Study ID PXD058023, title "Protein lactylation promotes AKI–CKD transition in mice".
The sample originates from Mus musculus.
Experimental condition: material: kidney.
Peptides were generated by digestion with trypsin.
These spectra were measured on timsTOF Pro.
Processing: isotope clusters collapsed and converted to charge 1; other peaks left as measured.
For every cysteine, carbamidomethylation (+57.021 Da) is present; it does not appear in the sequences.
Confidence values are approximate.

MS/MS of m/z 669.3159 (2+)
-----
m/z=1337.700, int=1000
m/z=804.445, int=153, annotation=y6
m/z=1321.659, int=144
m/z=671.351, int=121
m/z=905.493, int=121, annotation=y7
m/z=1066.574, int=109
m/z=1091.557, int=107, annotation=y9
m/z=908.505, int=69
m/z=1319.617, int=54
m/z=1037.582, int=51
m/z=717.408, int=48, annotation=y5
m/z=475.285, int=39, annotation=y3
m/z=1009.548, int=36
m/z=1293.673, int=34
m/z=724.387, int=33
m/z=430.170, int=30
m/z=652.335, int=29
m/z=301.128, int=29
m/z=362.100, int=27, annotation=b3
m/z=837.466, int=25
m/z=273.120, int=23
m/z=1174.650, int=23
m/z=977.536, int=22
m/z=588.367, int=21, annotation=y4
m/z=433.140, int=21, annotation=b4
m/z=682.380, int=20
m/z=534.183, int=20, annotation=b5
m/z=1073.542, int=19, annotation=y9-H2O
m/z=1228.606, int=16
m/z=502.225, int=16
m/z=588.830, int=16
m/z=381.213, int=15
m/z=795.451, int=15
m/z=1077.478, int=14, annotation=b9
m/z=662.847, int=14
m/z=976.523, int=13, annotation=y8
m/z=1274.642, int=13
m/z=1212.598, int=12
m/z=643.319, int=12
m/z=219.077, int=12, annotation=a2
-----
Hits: {"DMDATSELK(+86.04)NK": "85%"}
PTMs: hydroxyisobutyrylation on K9 | Backbone bonds with an ion: 8 of 10 | Protein: ER membrane protein complex subunit 5 (Mmgt1, Q8K273) | Protein positions: 69-79 | Organism: Mus musculus | Observed mass: 1336.617 Da